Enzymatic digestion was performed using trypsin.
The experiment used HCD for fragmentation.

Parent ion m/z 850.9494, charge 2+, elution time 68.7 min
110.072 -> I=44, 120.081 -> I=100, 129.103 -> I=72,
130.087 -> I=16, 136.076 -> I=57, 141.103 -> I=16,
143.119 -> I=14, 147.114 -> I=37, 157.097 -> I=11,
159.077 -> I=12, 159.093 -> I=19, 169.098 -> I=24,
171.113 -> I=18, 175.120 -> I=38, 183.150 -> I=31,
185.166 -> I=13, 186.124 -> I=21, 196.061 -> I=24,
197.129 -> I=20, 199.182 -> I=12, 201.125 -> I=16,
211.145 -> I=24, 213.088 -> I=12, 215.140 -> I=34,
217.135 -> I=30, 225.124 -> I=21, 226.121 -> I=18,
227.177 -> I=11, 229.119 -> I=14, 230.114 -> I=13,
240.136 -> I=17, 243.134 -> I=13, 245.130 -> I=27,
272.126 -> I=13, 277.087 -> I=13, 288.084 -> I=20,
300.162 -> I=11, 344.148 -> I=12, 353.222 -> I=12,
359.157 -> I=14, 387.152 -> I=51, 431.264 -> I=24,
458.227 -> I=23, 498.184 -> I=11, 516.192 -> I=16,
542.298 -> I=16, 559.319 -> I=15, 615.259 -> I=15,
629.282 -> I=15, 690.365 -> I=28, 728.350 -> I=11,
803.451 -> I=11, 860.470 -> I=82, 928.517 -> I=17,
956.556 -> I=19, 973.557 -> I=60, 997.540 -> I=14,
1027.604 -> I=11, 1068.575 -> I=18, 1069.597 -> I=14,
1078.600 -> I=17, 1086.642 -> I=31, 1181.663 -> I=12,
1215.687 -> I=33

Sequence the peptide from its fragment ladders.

With m/z 850.9494 and charge 2+, the precursor has a neutral mass of 1699.884 Da.

y series from the C-terminal end, starting value H2O + H+ (19.018):
y1 147.114: +128.096 = K
y? 431.264: +284.150 = possibly Q + R
y? 559.319: +128.055 = Q
y? 690.365: +131.046 = M
y? 803.451: +113.086 = L/I
y? 860.470: +57.019 = G
y? 973.557: +113.087 = L/I
y? 1086.642: +113.085 = L/I
y? 1215.687: +129.045 = E
Delta mass, final y ion to intact peptide (MH+): 485.20 = an unread stretch

The b-ion series, read from the N-terminus, with a start of 1.007 (one proton):
b? 157.097: +156.090 = possibly R, or G + V
b? 272.126: +115.029 = D
b? 387.152: +115.026 = D
b? 615.259: +228.107 = possibly D + L/I, or E + V, or M + P
b? 728.350: +113.091 = L/I

Across the two ladders, b 387.152 to the complement of y 1215.687: 99.06 = V

Reading, N- to C-terminus: (156.090 Da)DDVELLGLMQ(284.150 Da)K (unresolved stretches are given as masses). L = Leu or Ile.

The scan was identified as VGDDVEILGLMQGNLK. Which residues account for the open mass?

Gap 156.090 -> VG (156.090)
Gap 284.150 -> GNL (284.148)
The peptide's calculated mass is 1699.881 Da.

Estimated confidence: 0.99
Assigned peaks: y1 147.114, y4 431.264, y5 559.319, y6 690.365, y7 803.451, y8 860.470, y9 973.557, y10 1086.642, y11 1215.687, b2 157.097, b3 272.126, b4 387.152, b6 615.259, b7 728.350, y1-NH3 130.087, y5-NH3 542.298, a2 129.103, a4 359.157, GDD internal 288.084, DVE internal 344.148